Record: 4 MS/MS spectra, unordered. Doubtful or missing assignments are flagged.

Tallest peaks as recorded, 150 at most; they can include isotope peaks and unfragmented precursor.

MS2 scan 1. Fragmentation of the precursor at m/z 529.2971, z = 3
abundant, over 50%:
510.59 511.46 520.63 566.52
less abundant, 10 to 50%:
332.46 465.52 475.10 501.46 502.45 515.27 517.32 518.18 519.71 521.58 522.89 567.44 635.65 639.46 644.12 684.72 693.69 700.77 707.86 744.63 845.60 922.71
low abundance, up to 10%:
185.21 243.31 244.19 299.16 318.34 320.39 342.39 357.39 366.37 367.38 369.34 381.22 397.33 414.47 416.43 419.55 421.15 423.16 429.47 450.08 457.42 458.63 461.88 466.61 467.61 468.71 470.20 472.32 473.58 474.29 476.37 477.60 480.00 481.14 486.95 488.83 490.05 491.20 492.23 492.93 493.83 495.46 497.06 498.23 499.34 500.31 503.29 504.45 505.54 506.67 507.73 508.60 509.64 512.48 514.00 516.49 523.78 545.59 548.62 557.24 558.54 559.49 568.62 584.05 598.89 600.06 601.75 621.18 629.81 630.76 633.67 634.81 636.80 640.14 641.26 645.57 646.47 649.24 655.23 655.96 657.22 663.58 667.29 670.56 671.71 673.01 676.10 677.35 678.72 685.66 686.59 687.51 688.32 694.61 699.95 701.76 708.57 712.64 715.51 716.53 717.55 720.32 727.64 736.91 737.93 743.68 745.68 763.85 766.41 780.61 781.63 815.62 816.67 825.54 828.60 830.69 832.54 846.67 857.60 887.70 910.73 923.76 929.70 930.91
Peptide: AKVPVAPPSTM[+15.9949]TIEK at M+1 (90%)
Elemental formula: C70H121N17O22S | Calculated monoisotopic mass: 1583.8593 Da | Intensity explained: 21% | Bonds covered: 5 of 14 | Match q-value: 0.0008 | Order taken from the database: A1-K2, P4-A6, P8-T10, M11-K15
Peaks accounted for:
  510.59 y9++
  566.52 b6+
  501.46 y9-H2O++
  693.69 y13++
  567.44 b6+ iso1
  644.12 y12++
  332.46 b7++
  475.10 b10++
  299.16 b3+

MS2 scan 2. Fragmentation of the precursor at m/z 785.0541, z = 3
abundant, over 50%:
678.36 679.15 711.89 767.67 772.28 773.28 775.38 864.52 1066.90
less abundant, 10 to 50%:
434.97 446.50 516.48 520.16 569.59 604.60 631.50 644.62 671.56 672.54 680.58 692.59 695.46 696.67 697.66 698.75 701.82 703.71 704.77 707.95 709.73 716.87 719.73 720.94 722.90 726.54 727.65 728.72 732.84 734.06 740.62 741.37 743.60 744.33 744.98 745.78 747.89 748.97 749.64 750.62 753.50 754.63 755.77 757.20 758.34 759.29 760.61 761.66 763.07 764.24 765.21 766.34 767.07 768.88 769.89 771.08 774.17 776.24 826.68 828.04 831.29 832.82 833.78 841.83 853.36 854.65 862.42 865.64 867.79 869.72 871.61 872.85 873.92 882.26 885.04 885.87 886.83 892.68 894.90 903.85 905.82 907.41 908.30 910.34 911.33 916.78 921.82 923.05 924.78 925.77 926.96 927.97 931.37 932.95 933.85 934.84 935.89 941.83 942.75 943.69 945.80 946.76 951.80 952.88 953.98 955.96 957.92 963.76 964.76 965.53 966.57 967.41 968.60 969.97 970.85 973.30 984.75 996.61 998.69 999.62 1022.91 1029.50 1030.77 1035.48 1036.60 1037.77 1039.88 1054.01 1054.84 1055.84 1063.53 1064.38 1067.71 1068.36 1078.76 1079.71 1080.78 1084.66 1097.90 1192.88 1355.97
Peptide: no confident match

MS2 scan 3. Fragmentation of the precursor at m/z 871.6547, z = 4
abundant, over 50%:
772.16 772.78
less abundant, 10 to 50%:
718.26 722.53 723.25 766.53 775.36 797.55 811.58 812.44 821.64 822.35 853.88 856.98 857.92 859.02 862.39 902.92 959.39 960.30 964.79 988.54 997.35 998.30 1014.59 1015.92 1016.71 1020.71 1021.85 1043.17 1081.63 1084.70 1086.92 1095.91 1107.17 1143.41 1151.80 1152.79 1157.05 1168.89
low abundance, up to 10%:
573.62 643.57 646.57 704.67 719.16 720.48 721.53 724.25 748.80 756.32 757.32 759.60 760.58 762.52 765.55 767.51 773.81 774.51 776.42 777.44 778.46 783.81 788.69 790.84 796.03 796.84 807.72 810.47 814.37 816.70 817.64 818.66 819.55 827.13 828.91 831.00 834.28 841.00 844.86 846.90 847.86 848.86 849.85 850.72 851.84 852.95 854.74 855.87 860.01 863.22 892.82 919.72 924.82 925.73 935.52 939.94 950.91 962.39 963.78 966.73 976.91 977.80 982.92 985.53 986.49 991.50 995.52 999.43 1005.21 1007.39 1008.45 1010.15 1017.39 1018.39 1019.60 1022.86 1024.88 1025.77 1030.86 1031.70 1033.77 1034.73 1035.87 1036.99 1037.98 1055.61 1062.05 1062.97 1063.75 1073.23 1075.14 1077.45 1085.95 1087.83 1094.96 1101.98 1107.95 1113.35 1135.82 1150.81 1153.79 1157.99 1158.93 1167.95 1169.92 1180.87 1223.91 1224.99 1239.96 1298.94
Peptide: QLDHPADLYDFHIYTSASNLFNMN[+0.9840]HQFDK at M+1 (30%) or QLDHPADLYDFHIYTSASN[+0.9840]LFNMNHQFDK at M+1 (20%) or QLDHPADLYDFHIYTSASNLFN[+0.9840]MNHQFDK at M+1 (20%) or QLDHPADLYDFHIYTSASNLFNMNHQFDK at M+2 (10%)
Peaks accounted for for the first candidate:
  772.78 y19+++
  959.39 y16++ or b16++
  997.35 y25+++
  1015.92 y17++
  1151.80 b20++
  1084.70 y18++
  777.44 b7+

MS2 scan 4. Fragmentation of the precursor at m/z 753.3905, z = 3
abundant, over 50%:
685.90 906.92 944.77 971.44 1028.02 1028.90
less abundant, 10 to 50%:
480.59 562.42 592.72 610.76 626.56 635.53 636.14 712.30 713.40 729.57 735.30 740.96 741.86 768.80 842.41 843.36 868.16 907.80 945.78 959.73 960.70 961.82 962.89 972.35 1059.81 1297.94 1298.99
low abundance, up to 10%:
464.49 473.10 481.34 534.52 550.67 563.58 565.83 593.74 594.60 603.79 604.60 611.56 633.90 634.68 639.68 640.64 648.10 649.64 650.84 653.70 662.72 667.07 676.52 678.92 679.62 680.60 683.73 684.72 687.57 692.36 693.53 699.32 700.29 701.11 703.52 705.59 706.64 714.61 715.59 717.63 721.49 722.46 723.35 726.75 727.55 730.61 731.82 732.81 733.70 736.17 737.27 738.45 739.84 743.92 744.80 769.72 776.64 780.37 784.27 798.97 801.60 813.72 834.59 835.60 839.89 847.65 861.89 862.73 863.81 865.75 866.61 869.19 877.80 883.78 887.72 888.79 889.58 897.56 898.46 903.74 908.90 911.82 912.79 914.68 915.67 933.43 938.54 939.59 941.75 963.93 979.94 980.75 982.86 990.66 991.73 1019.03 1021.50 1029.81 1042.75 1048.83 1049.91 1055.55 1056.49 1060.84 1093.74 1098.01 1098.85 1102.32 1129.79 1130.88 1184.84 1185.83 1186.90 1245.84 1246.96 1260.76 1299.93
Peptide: AMLEEFLGVHGIPFSHSVASK at M+2 (99%)
Elemental formula: C103H158N26O29S | Calculated monoisotopic mass: 2255.1409 Da | Intensity explained: 30% | Bonds covered: 10 of 20 | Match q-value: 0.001 | Order taken from the database: A1-M2, H10-G11, P13-K21
Peaks accounted for:
  1028.02 y19++
  971.44 y18++
  906.92 y17++
  959.73 y9+
  712.30 y14++
  842.41 y16++
  960.70 y9+ iso1
  768.80 y15++
  592.72 b11++
  834.59 b7+
  721.49 b6+
  683.73 y13++
  990.66 b9+
  991.73 b9+ iso1
  722.46 b6+ iso1

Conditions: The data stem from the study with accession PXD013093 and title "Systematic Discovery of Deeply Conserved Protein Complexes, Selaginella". Source organism: Selaginella moellendorffii. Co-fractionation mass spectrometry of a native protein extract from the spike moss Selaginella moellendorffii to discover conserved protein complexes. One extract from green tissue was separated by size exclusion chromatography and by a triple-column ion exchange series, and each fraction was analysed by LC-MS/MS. The protease here was trypsin. Mass spectrometer used: Orbitrap Fusion Lumos. Fragment tolerance: 0.5 m/z.